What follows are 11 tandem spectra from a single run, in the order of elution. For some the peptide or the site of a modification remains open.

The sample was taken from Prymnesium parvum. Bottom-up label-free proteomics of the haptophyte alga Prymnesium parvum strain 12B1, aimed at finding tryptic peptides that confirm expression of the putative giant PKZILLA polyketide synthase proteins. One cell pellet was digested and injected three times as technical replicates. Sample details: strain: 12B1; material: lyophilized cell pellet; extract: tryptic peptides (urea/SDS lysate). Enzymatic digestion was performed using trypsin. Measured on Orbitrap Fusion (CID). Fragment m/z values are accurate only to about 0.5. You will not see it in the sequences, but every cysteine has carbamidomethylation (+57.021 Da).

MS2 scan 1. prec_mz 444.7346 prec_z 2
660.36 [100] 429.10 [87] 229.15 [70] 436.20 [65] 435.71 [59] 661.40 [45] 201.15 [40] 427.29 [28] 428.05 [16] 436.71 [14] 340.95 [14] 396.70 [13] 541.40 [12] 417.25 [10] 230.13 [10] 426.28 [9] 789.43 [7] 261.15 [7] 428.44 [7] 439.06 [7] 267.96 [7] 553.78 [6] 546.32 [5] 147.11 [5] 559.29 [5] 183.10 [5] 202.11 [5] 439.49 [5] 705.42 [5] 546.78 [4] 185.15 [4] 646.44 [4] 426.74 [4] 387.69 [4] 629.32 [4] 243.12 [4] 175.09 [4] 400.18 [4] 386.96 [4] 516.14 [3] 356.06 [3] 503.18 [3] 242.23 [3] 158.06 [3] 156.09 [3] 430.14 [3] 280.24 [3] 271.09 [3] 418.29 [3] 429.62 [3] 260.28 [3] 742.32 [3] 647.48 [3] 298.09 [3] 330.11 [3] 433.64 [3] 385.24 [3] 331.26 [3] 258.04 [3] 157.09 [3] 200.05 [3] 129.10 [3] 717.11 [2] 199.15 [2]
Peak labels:
147.11	y1 +K
260.28	y2 +I
559.29	y5 +DPS
660.36	y6 +T
789.43	y7 +E
229.15	b2 +VE
629.32	b6
742.32	b7 +I
129.10	y1-H2O
242.23	y2-H2O
426.28	y4-H2O
541.40	y5-H2O
201.15	a2
417.25	a4
427.29	y4-NH3 or b4-H2O
436.20	p-H2O(2+)
661.40	y6+i
Rank 1: VETDPSIK
Posterior probability: 0.70

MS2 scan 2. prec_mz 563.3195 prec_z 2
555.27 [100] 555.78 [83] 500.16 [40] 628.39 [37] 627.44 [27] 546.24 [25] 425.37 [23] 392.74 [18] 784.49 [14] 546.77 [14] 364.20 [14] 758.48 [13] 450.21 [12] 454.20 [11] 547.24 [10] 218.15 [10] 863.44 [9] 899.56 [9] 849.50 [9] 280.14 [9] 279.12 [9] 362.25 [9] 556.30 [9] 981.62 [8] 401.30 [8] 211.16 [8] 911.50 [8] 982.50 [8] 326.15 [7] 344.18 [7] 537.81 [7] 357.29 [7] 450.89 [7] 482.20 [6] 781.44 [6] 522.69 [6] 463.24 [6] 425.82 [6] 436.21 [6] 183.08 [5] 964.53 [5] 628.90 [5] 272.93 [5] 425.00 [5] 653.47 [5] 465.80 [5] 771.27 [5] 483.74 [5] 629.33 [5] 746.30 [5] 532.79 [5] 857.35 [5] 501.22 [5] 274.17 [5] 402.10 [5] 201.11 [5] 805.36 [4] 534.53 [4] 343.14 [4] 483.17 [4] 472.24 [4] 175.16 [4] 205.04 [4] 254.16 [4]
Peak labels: none made
Rank 1: no peptide assigned

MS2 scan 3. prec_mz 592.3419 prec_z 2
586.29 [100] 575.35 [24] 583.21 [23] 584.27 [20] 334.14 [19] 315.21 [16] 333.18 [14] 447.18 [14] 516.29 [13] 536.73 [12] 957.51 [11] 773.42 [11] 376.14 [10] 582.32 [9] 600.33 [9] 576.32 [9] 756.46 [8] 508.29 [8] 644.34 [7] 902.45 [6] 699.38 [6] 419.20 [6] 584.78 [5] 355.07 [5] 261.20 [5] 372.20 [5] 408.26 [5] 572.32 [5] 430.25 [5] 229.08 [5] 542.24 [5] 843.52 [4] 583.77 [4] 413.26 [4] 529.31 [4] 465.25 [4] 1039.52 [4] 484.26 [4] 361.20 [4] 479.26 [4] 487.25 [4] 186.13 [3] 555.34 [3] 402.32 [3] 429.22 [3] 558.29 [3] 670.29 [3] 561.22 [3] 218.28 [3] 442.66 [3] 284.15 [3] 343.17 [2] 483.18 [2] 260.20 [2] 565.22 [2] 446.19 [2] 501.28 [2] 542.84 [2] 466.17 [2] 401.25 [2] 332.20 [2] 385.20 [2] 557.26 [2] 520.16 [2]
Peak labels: none made
Rank 1: unknown

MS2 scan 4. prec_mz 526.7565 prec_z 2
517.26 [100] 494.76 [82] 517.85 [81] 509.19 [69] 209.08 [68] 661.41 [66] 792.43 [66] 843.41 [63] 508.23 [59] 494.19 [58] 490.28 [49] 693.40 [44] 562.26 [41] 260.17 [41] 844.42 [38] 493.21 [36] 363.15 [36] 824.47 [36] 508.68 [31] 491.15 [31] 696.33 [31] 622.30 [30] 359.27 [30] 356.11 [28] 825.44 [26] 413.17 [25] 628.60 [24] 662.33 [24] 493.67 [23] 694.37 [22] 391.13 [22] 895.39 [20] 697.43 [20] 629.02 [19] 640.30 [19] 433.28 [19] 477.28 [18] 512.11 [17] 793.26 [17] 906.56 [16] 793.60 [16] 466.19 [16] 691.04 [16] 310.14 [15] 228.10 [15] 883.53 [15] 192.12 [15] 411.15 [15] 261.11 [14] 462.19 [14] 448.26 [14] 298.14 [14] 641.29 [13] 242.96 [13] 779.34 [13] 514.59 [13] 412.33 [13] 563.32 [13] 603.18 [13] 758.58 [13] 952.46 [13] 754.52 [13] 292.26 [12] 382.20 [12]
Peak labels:
448.26	y4
622.30	y6 +SS
693.40	y7 +A
792.43	y8 +V
952.46	y9 +C
260.17	b2 +VC
359.27	b3 +V
694.37	y7+i
793.26	y8+i
Rank 1: VCVASSVSDK via the M+1 peak
Posterior probability: 0.85

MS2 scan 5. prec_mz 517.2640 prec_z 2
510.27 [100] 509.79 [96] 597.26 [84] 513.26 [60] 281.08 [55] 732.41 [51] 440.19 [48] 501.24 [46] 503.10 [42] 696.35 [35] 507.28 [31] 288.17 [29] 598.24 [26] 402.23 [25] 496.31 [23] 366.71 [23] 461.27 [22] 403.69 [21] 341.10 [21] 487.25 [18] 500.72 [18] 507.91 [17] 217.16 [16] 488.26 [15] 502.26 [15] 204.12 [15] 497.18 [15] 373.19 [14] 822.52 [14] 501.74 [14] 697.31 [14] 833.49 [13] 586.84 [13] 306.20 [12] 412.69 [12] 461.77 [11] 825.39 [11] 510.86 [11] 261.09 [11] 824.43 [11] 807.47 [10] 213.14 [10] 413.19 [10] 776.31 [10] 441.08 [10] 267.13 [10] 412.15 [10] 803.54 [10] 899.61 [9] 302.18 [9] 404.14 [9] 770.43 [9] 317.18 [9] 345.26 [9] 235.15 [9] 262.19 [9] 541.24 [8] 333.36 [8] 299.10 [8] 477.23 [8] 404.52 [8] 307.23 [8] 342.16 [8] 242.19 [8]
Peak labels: none made
Rank 1: unassigned

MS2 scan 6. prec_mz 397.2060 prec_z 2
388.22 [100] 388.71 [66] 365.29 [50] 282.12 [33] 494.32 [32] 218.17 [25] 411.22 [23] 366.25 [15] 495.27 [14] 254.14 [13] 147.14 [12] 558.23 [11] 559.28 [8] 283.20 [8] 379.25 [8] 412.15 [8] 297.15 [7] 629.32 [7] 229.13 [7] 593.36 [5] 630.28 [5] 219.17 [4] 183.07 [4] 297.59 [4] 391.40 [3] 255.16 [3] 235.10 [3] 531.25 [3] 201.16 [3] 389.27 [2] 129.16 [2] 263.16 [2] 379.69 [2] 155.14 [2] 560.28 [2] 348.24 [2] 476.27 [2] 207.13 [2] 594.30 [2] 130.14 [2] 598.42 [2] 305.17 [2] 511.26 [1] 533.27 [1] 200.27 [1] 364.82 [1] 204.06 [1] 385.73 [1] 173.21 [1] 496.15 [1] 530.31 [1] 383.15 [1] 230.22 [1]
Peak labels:
147.14	y1 +K
218.17	y2 +A
365.29	y3 +F
494.32	y4 +E
593.36	y5 +V
297.15	y5(2+)
129.16	y1-H2O
183.07	b2-H2O
282.12	b3-H2O
411.22	b4-H2O
558.23	b5-H2O
629.32	b6-H2O
388.22	p-H2O(2+)
366.25	y3+i
412.15	b4-H2O+i
495.27	y4+i
594.30	y5+i
Rank 1: EAVEFAK
Posterior probability: 0.90

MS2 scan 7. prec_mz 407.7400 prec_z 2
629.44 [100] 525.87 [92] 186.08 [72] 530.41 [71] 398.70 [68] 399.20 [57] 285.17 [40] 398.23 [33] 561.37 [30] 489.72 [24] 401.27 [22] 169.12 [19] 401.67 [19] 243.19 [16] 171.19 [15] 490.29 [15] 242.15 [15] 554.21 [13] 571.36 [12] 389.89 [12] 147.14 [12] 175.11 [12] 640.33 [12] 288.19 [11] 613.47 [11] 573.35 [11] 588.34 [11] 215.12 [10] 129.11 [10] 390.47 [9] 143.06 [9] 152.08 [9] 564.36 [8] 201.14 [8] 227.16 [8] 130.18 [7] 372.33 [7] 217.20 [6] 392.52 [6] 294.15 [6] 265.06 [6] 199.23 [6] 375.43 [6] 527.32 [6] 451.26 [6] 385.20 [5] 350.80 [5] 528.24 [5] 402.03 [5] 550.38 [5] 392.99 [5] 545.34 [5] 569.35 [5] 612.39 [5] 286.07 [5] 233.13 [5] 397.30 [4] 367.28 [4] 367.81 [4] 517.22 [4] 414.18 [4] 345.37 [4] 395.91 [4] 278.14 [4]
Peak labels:
175.11	y1 +R
288.19	y2 +L
401.27	y3 +L
530.41	y4 +E
629.44	y5 +V
186.08	b2 +GQ
285.17	b3 +V
414.18	b4 +E
527.32	b5 +L
640.33	b6 +L
169.12	b2-NH3
398.70	p-H2O(2+)
Rank 1: GQVELLR
Posterior probability: 0.85

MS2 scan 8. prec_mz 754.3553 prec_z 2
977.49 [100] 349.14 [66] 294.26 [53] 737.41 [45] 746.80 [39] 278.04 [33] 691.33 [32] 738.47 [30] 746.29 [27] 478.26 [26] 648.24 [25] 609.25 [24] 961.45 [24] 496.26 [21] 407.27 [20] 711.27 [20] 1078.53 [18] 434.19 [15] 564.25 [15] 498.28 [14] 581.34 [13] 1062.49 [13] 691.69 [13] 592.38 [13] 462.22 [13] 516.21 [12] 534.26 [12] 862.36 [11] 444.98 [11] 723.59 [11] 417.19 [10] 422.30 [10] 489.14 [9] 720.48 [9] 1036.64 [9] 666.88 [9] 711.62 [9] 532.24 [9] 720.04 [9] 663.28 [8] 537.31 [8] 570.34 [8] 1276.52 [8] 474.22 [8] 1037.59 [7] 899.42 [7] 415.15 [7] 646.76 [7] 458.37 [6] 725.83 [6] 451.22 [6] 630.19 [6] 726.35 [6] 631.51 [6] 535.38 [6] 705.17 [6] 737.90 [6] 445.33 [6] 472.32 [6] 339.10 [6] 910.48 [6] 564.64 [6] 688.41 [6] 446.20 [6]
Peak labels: none made
Rank 1: not identified

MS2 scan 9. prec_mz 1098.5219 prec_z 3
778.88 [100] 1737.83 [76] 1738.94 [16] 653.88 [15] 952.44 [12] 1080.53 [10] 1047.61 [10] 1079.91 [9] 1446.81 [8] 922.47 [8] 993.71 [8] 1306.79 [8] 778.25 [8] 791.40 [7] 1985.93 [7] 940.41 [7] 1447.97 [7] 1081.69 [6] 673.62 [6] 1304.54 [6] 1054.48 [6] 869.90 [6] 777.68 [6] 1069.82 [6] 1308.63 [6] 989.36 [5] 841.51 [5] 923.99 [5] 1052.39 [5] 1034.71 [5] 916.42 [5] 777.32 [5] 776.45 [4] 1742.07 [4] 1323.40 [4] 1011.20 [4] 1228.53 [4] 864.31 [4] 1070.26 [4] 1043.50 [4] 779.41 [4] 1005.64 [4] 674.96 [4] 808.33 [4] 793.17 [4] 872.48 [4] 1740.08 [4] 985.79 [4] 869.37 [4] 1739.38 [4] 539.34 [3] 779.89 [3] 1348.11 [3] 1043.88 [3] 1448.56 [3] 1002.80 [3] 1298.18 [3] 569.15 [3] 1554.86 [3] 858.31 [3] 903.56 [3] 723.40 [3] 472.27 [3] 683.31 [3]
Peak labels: none made
Rank 1: unknown

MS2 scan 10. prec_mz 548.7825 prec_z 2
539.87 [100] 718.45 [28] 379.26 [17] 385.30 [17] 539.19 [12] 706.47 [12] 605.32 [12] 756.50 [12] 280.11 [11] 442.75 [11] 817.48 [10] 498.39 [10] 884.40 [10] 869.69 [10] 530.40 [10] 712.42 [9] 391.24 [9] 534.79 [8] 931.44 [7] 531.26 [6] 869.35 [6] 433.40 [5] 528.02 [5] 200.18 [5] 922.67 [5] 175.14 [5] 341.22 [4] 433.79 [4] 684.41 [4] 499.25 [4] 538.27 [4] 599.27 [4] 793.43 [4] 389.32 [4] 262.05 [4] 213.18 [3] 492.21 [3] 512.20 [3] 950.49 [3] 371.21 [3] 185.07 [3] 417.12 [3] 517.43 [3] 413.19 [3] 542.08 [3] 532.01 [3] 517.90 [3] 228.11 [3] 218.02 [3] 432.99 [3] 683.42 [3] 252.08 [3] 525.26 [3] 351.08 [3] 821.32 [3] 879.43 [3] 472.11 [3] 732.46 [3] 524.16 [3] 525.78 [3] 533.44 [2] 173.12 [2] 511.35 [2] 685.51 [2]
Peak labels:
175.14	y1 +R
492.21	y4 +SET
706.47	y6 +LT
869.69	y7 +Y
228.11	b2 +QV
391.24	b3 +Y
605.32	b5 +LT
821.32	b7 +SE
922.67	b8 +T
950.49	y8-H2O
200.18	a2
539.87	p-H2O(2+)
Rank 1: QVYLTSETR
Posterior probability: 0.30

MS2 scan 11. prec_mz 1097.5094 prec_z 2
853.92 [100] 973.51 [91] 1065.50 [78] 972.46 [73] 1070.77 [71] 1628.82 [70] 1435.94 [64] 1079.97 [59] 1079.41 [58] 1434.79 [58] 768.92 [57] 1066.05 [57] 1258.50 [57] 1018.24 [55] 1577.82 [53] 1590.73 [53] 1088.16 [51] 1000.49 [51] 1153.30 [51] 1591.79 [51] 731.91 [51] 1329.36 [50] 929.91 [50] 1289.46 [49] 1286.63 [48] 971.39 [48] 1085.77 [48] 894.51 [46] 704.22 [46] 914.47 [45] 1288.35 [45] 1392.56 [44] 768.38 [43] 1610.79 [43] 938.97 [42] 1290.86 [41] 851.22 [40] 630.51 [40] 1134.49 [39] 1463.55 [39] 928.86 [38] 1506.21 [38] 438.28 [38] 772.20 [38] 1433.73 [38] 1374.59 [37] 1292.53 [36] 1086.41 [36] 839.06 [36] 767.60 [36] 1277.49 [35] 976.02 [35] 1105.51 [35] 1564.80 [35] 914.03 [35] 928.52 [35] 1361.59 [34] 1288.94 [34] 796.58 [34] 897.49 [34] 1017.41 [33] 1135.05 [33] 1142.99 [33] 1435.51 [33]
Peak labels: none made
Rank 1: unknown